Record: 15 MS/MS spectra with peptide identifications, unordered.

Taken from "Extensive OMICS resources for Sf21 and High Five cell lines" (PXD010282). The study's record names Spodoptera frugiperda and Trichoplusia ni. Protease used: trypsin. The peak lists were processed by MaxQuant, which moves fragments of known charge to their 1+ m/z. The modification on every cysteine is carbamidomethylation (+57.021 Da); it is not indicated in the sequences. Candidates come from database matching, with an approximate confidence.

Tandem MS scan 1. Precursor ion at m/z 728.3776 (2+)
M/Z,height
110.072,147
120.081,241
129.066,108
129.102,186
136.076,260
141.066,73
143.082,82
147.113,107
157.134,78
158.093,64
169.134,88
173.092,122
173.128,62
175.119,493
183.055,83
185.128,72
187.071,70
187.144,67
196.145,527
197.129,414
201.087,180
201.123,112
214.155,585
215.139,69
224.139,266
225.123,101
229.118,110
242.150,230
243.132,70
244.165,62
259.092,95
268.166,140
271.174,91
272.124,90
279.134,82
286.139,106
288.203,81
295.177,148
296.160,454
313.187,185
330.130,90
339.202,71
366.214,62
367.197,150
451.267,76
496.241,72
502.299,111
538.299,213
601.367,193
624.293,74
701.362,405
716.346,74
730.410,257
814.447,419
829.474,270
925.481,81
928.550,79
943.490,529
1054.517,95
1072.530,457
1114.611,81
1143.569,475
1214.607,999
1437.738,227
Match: QLAAEELYSYLR [high]
Formula: C66H102N16O21; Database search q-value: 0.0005
Matched peaks: imm. Y at 136.076; internal AA at 143.082; internal LA-CO at 157.134; y_1-NH3 at 158.093; internal AE-CO at 173.092; y_1 at 175.119; internal LA at 185.128; internal AE at 201.087; a_2 at 214.155; internal EL-CO at 215.139; b_2-H2O at 224.139; b_2-NH3 at 225.123; b_2 at 242.150; internal EL at 243.132; internal EE at 259.092; y_2-NH3 at 271.174; internal AAE at 272.124; y_2 at 288.203; b_3-H2O at 295.177; b_3-NH3 at 296.160; b_3 at 313.187; internal AEE at 330.130; b_4-H2O at 366.214; b_4-NH3 at 367.197; y_3 at 451.267; b_5-NH3 at 496.241; y_4 at 538.299; y_5 at 701.362; y_6 at 814.447; y_7-H2O at 925.481; y_7 at 943.490; y_8-H2O at 1054.517; y_8 at 1072.530; y_9 at 1143.569; y_10 at 1214.607

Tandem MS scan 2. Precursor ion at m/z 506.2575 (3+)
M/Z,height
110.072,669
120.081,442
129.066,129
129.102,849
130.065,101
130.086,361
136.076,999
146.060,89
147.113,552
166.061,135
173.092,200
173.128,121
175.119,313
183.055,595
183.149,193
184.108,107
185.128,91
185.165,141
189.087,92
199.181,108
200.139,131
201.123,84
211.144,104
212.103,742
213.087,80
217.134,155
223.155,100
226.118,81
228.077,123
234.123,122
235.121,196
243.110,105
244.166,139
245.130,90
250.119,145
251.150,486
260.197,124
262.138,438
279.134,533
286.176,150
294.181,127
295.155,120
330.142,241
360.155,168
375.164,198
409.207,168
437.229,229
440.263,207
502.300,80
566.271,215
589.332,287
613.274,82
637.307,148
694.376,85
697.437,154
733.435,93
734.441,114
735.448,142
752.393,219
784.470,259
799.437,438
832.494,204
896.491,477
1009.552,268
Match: LHWEAQYSNQIK [high]
Formula: C69H101N19O20; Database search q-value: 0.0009; Taxon: Spodoptera frugiperda
Matched peaks: imm. H at 110.072; y_1-H2O at 129.102; y_1-NH3 at 130.086; imm. Y at 136.076; y_1 at 147.113; a_2 at 223.155; b_2 at 251.150; y_2 at 260.197; internal SNQ at 330.142; b_3 at 437.229; y_4 at 502.300; b_4 at 566.271; y_5 at 589.332; b_5 at 637.307; y_6 at 752.393

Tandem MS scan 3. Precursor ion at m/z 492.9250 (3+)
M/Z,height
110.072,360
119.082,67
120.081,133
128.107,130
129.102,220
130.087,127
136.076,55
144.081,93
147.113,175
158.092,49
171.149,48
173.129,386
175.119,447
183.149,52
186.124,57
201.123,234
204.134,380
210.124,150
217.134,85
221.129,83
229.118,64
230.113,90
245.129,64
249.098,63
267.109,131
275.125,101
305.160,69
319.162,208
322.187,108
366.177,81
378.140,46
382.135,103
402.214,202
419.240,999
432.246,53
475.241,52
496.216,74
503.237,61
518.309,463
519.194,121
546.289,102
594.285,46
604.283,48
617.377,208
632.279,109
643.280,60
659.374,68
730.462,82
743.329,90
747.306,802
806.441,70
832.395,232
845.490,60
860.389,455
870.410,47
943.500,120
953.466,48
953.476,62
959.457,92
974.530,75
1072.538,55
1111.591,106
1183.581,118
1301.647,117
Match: VEHHEDLVVPFR [high]
Formula: C67H101N19O19; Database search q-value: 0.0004; Taxon: Spodoptera frugiperda
Matched peaks: imm. H at 110.072; imm. F at 120.081; y_1-NH3 at 158.092; y_1 at 175.119; a_2 at 201.123; y_3 2+ at 210.124; internal PF-CO at 217.134; b_2 at 229.118; internal PF at 245.129; internal EH-H2O at 249.098; internal EH at 267.109; internal HH at 275.125; y_2-NH3 at 305.160; y_2 at 322.187; b_3 at 366.177; internal HED at 382.135; y_3-NH3 at 402.214; y_3 at 419.240; a_4 at 475.241; b_4 at 503.237; y_4 at 518.309; internal HHED at 519.194; a_5 at 604.283; y_5 at 617.377; b_5 at 632.279; y_6 at 730.462; b_6 at 747.306; a_7 at 832.395; y_7 at 845.490; b_7 at 860.389; b_8 at 959.457; y_8 at 974.530; y_9 at 1111.591

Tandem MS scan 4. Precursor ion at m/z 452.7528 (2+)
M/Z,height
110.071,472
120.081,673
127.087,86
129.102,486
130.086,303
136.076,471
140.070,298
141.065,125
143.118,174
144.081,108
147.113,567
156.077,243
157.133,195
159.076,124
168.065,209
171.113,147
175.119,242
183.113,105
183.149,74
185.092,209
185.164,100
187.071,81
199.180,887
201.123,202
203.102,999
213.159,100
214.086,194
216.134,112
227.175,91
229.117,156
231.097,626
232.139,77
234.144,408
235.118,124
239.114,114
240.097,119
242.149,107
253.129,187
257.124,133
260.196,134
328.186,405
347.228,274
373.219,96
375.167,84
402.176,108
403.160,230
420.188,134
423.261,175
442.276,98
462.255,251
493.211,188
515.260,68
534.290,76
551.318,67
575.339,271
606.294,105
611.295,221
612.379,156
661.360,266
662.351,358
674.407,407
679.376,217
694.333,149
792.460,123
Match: TEVLDLSK [high]
Formula: C39H69N9O15; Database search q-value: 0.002
Matched peaks: y_1-H2O at 129.102; y_1-NH3 at 130.086; y_1 at 147.113; a_2 at 203.102; y_2-H2O at 216.134; b_2 at 231.097; y_2 at 234.144; internal VLD at 328.186; y_3 at 347.228; y_4 at 462.255; y_5 at 575.339; y_6 at 674.407

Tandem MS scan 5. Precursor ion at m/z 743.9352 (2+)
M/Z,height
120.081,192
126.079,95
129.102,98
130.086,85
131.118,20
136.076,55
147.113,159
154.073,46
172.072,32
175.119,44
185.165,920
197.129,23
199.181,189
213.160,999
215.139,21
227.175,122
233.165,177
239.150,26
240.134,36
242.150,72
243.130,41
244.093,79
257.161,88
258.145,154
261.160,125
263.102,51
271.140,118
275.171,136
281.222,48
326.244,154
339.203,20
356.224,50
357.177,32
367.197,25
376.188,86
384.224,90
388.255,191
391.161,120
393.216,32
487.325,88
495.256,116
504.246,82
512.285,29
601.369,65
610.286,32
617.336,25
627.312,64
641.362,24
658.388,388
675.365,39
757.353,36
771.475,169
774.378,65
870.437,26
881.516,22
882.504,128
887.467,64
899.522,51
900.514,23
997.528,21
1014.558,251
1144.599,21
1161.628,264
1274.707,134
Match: VIIFDQIGNVLQK [high]
Formula: C69H115N17O19; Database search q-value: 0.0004
Matched peaks: imm. F at 120.081; y_1-H2O at 129.102; y_1-NH3 at 130.086; y_1 at 147.113; internal GN at 172.072; a_2 at 185.165; internal II-CO at 199.181; b_2 at 213.160; internal II at 227.175; internal IF-CO at 233.165; internal QI at 242.150; internal DQ at 244.093; y_2-H2O at 257.161; y_2-NH3 at 258.145; internal IF at 261.160; internal FD at 263.102; internal GNV at 271.140; y_2 at 275.171; b_3 at 326.244; internal DQI at 357.177; internal IFD at 376.188; internal IGNV at 384.224; y_3 at 388.255; internal FDQ at 391.161; y_4 at 487.325; internal IFDQ at 504.246; y_5 at 601.369; y_6-NH3 at 641.362; y_6 at 658.388; y_7 at 771.475; y_8-NH3 at 882.504; y_9-NH3 at 997.528; y_9 at 1014.558; y_10-NH3 at 1144.599; y_10 at 1161.628; y_11 at 1274.707

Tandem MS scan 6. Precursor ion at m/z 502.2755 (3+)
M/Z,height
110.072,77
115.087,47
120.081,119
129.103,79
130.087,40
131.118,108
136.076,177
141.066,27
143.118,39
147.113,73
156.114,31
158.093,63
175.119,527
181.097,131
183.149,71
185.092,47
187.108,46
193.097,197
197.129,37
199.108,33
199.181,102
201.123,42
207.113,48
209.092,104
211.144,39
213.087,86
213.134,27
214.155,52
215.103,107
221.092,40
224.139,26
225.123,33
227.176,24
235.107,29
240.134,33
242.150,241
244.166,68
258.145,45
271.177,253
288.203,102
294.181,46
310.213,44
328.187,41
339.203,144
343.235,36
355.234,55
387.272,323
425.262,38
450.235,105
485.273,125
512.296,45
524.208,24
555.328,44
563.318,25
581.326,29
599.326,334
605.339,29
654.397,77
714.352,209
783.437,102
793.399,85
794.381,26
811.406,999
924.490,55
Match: EPLQLIPDSSHIR [high]
Formula: C66H109N19O21; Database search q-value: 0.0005
Matched peaks: imm. H at 110.072; y_1-NH3 at 158.093; y_1 at 175.119; internal PL-CO at 183.149; internal PD-CO at 185.092; a_2 at 199.108; internal LI-CO at 199.181; b_2-H2O at 209.092; internal PL at 211.144; internal PD at 213.087; y_3 2+ at 213.134; internal LQ-CO at 214.155; internal LI at 227.176; internal LQ at 242.150; y_2-NH3 at 271.177; y_2 at 288.203; internal PLQ at 339.203; internal LQL at 355.234; y_3 at 425.262; b_4-H2O at 450.235; y_4 at 512.296; internal PDSSH at 524.208; b_5-H2O at 563.318; b_5 at 581.326; y_5 at 599.326; y_6 at 714.352; y_7-H2O at 793.399; y_7-NH3 at 794.381; y_7 at 811.406; y_8 at 924.490

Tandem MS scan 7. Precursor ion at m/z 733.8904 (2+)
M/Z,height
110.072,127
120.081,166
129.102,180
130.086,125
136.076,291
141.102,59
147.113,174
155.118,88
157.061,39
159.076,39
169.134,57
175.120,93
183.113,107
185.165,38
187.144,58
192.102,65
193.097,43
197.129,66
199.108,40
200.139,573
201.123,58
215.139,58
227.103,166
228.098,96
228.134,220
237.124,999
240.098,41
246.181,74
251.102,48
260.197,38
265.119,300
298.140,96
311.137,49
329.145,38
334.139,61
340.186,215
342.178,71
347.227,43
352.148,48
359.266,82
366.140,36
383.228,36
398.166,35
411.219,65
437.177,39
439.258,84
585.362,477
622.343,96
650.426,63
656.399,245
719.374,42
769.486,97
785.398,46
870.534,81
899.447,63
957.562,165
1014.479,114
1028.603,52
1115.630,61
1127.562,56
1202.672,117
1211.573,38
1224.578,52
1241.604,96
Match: TYSSASTIAPEIVK [high]
Formula: C65H107N15O23; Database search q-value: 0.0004
Matched peaks: y_1-H2O at 129.102; y_1-NH3 at 130.086; imm. Y at 136.076; y_1 at 147.113; internal SA at 159.076; internal TI-CO at 187.144; internal TI-H2O at 197.129; internal PE-CO at 199.108; internal TI at 215.139; internal PE at 227.103; a_2 at 237.124; y_2 at 246.181; internal YS at 251.102; b_2 at 265.119; internal APE at 298.140; b_3-H2O at 334.139; internal PEI at 340.186; b_3 at 352.148; y_3 at 359.266; internal TIAP at 383.228; internal PEIV at 439.258; y_5 at 585.362; y_6 at 656.399; y_7 at 769.486; y_8 at 870.534; y_9 at 957.562; y_10 at 1028.603; y_11 at 1115.630; y_12 at 1202.672

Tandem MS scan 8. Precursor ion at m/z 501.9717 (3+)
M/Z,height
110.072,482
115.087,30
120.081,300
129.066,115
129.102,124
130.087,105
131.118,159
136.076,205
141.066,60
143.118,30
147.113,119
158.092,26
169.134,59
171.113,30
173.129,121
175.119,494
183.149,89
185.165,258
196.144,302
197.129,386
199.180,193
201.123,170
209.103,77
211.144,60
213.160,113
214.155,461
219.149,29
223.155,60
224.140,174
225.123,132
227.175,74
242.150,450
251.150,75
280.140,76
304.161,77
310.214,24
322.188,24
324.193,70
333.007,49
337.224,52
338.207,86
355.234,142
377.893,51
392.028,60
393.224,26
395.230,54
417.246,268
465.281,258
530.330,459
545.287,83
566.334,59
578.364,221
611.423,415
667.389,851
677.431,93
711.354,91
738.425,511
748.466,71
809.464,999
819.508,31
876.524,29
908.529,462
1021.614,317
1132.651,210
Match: QLLQLVAAHLLER [high]
Formula: C68H118N20O18; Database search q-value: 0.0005
Matched peaks: imm. H at 110.072; internal VA-CO at 143.118; y_1-NH3 at 158.092; internal VA at 171.113; y_1 at 175.119; internal LV-CO at 185.165; internal LL-CO at 199.180; internal AH at 209.103; internal LV at 213.160; a_2 at 214.155; internal HL-CO at 223.155; b_2-H2O at 224.140; b_2-NH3 at 225.123; internal LL at 227.175; b_2 at 242.150; internal HL at 251.150; internal AAH at 280.140; y_2 at 304.161; internal AHL at 322.188; b_3-H2O at 337.224; b_3-NH3 at 338.207; b_3 at 355.234; internal AAHL at 393.224; y_3 at 417.246; b_4-H2O at 465.281; y_4 at 530.330; y_10-H2O 2+ at 566.334; b_5-H2O at 578.364; y_5 at 667.389; b_6-H2O at 677.431; y_6 at 738.425; b_7-H2O at 748.466; y_7 at 809.464; b_8-H2O at 819.508; y_8 at 908.529; y_9 at 1021.614; y_10-NH3 at 1132.651

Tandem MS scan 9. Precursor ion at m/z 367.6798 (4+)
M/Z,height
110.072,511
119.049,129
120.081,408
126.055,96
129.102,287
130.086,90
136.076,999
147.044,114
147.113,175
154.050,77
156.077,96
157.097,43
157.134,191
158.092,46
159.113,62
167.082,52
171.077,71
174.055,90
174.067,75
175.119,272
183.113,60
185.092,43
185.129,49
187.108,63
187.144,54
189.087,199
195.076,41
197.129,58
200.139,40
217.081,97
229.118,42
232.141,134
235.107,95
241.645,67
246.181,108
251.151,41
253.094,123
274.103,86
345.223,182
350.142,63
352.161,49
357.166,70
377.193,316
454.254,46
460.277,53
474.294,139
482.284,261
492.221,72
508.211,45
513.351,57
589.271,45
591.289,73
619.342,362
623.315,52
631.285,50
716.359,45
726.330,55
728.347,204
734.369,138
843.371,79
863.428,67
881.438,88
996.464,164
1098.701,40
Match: VSEGVDFDHHLGR [high]
Formula: C63H94N20O21; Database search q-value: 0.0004
Matched peaks: imm. H at 110.072; imm. F at 120.081; y_1-NH3 at 158.092; a_2 at 159.113; y_1 at 175.119; b_2 at 187.108; y_2 at 232.141; y_4 2+ at 241.645; internal SEG at 274.103; y_3 at 345.223; y_4 at 482.284; y_5 at 619.342; y_6-H2O at 716.359; y_6 at 734.369; y_7-H2O at 863.428; y_7 at 881.438; y_8 at 996.464

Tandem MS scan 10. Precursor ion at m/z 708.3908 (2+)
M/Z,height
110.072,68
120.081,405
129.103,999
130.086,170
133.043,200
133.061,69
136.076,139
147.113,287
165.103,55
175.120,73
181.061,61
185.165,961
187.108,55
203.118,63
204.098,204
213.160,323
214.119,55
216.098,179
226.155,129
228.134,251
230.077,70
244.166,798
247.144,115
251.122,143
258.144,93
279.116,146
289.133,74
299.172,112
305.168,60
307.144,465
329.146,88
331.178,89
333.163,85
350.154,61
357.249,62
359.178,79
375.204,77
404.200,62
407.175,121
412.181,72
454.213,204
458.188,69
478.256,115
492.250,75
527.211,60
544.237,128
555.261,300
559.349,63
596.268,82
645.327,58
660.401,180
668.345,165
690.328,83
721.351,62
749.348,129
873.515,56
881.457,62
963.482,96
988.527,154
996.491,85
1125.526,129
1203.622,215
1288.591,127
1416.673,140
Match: IVSQDNVTTTIPK [high]
Formula: C61H106N16O22; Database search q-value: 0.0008
Matched peaks: y_1-H2O at 129.103; y_1-NH3 at 130.086; y_1 at 147.113; a_2 at 185.165; b_2 at 213.160; y_2-H2O at 226.155; y_2 at 244.166; internal DNV at 329.146; y_3 at 357.249; y_5 at 559.349; y_6 at 660.401; y_8 at 873.515; y_9 at 988.527; y_11 at 1203.622

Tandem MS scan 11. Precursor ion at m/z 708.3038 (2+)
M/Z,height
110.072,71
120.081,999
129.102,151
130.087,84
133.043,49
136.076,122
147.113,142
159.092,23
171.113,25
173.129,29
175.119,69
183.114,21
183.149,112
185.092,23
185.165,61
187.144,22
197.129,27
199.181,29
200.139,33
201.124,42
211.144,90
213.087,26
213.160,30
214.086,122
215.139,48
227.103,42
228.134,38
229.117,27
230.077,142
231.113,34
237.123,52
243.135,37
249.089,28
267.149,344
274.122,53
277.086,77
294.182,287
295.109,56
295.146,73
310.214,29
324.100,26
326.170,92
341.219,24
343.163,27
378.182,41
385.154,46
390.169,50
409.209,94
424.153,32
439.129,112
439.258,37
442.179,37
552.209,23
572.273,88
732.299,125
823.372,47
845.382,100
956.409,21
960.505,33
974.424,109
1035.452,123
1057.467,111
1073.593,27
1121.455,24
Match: FFM(+15.99)ELCYDFK [high]
Formula: C67H90N12O18S2; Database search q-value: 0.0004
Matched peaks: imm. F at 120.081; y_1-H2O at 129.102; y_1-NH3 at 130.087; imm. C(cam) at 133.043; imm. Y at 136.076; y_1 at 147.113; internal EL-CO at 215.139; internal EL at 243.135; internal M(+15.99)E-CO at 249.089; a_2 at 267.149; internal LC at 274.122; internal M(+15.99)E at 277.086; y_2 at 294.182; internal FM(+15.99) at 295.109; b_2 at 295.146; internal CY at 324.100; b_3-CH4SO at 378.182; internal M(+15.99)EL at 390.169; y_3 at 409.209; internal FM(+15.99)E at 424.153; internal CYD at 439.129; b_3 at 442.179; internal LCYD at 552.209; y_4 at 572.273; y_5 at 732.299; y_6 at 845.382; y_7-H2O at 956.409; y_7 at 974.424; y_8-CH4SO at 1057.467; y_8 at 1121.455

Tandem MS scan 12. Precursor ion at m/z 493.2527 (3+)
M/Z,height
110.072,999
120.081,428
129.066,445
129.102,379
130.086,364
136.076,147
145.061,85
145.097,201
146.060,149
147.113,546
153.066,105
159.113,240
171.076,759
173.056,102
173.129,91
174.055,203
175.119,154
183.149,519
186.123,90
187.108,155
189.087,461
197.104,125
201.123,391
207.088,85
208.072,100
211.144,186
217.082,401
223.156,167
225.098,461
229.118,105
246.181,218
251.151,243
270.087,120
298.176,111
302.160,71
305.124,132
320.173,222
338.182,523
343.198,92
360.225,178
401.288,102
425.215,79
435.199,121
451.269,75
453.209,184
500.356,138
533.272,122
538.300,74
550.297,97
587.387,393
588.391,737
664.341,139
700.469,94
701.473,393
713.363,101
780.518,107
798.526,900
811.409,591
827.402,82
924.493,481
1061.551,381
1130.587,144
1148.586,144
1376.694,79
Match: HLSFLNDIYNNK [fairly high]
Formula: C67H100N18O20; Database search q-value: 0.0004; Taxon: Trichoplusia ni
Matched peaks: imm. H at 110.072; imm. F at 120.081; y_1-H2O at 129.102; y_1-NH3 at 130.086; imm. Y at 136.076; y_1 at 147.113; a_2 at 223.156; b_2 at 251.151; b_3-H2O at 320.173; b_3 at 338.182; b_7 at 827.402

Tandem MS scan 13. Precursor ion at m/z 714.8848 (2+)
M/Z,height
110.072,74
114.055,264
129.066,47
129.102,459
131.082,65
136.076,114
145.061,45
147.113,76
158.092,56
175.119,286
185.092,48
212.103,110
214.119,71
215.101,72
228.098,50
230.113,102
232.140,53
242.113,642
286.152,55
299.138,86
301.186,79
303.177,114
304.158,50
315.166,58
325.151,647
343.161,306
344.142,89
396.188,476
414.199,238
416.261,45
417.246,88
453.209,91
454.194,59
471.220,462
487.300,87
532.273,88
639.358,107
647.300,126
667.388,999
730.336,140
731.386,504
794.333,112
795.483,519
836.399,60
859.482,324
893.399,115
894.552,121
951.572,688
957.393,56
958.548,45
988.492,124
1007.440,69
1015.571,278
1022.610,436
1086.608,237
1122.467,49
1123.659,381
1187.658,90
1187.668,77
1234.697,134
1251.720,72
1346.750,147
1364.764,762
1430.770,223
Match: (+42.01)-AQTAGVKPM(+15.99)AIAGR [high]
Formula: C60H105N19O19S; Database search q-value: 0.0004
Matched peaks: b_1 at 114.055; internal AG at 129.066; y_1-NH3 at 158.092; y_1 at 175.119; internal QT-H2O at 212.103; a_2 at 214.119; internal QT at 230.113; y_2 at 232.140; b_2 at 242.113; y_3-NH3 at 286.152; y_3 at 303.177; a_3 at 315.166; b_3-H2O at 325.151; b_3 at 343.161; b_4-H2O at 396.188; b_4 at 414.199; y_4 at 416.261; b_5-H2O at 453.209; b_5-NH3 at 454.194; b_5 at 471.220; y_5 at 487.300; y_7-CH4SO at 667.388; y_7 at 731.386; y_8-CH4SO at 795.483; y_8 at 859.482; y_9-CH4SO at 894.552; y_10-CH4SO at 951.572; y_9 at 958.548; y_10 at 1015.571; y_11-CH4SO at 1022.610; y_11 at 1086.608; y_12-CH4SO at 1123.659; y_12 at 1187.658; y_13-CH4SO at 1251.720

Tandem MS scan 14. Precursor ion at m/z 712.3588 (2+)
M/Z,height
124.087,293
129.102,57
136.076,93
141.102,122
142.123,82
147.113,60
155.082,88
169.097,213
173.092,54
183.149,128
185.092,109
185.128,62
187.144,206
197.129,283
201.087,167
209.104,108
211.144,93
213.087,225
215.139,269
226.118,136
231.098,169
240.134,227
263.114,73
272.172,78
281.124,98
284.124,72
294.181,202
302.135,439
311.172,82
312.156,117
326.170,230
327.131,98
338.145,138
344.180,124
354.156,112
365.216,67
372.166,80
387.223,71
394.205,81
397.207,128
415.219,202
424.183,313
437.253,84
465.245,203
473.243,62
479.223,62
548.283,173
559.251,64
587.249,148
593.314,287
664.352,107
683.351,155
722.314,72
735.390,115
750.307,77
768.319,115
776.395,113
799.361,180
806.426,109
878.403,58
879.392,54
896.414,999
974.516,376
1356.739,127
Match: LTEALPPNDYYK [high]
Formula: C66H98N14O21; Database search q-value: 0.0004; Taxon: Spodoptera frugiperda
Matched peaks: y_1-H2O at 129.102; imm. Y at 136.076; y_1 at 147.113; a_2 at 187.144; b_2-H2O at 197.129; b_2 at 215.139; internal TEA-H2O at 284.124; internal TEA at 302.135; b_3-H2O at 326.170; internal PND at 327.131; b_3 at 344.180; a_4 at 387.223; b_4-H2O at 397.207; b_4 at 415.219; internal PPND at 424.183; y_3 at 473.243; internal PPNDY at 587.249; internal PPNDYY at 750.307; y_6 at 799.361; y_7-H2O at 878.403; y_7-NH3 at 879.392; y_7 at 896.414

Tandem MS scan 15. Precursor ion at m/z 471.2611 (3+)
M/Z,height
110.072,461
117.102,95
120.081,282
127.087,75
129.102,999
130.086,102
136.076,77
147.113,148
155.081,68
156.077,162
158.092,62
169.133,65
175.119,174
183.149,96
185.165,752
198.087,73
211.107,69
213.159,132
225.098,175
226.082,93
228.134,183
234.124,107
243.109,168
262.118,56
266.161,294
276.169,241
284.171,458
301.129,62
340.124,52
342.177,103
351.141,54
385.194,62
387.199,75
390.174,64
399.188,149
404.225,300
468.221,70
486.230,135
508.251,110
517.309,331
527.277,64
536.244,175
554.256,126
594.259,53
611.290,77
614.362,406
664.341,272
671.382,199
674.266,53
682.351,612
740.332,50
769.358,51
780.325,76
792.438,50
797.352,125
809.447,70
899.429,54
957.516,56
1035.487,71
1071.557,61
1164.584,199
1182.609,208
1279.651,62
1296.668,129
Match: IVQNFKPVSDHK [high]
Formula: C64H102N18O18; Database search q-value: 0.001
Matched peaks: imm. H at 110.072; imm. F at 120.081; y_1-H2O at 129.102; y_1-NH3 at 130.086; y_1 at 147.113; a_2 at 185.165; b_2 at 213.159; y_2-H2O at 266.161; y_2 at 284.171; internal SDH at 340.124; internal VQN at 342.177; internal QNF at 390.174; internal PVSD at 399.188; y_4-H2O at 468.221; y_4 at 486.230; y_9-H2O 2+ at 527.277; internal PVSDH at 536.244; y_6-H2O at 664.341; y_6 at 682.351; y_7-H2O at 792.438; y_8 at 957.516; y_9 at 1071.557